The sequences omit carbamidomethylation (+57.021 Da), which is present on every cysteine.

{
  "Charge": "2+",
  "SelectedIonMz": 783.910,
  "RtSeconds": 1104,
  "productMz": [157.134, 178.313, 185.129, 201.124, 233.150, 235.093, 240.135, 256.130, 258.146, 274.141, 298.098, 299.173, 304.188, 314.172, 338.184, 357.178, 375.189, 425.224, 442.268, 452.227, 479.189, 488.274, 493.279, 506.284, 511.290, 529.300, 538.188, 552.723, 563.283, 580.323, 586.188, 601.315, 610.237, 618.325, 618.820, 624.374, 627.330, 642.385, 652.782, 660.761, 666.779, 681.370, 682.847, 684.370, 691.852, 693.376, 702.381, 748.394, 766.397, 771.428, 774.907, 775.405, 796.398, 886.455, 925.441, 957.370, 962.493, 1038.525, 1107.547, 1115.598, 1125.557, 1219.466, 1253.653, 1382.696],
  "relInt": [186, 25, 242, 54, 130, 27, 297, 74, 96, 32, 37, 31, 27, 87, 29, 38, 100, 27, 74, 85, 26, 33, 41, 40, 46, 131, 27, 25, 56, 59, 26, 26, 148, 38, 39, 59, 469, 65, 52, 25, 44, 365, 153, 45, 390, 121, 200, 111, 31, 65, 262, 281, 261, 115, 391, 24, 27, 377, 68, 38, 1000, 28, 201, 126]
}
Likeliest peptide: ALEKSLEDTKNRY, very high
Formula: C67H111N19O24 | Theoretical neutral mass: 1565.8049 Da | Source protein: Keratin, type I cytoskeletal 9 (KRT9, P35527) | Precursor neutral mass: 1565.805 Da | Order not fixed by the main ion series: none
Ions assigned:
- y2, 338.184
- y3, 452.227
- y4, 580.323
- y5, 681.370
- y6, 796.398
- y7, 925.441
- y8, 1038.525
- y9, 1125.557
- y9++, 563.283
- y10, 1253.653
- y10++, 627.330
- y11, 1382.696
- y11++, 691.852
- y12++, 748.394
- b2, 185.129
- b3, 314.172
- b4, 442.268
- b5, 529.300
- b6, 642.385
- b7, 771.428
- b8, 886.455
- b10, 1115.598
- b12++, 693.376
- y9-H2O, 1107.547
- y10-H2O++, 618.325
- y10-NH3++, 618.820
- y11-H2O++, 682.847
- b5-H2O, 511.290
- b6-H2O, 624.374
- b12-H2O++, 684.370
- a2, 157.134
- precursor-H2O++, 774.907
- precursor-NH3++, 775.405
- int SL, 201.124
- int EK-H2O, 240.135
- int EK, 258.146

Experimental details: organism=Homo sapiens. Enzyme used for proteolysis: chymotrypsin. Fragmentation: HCD.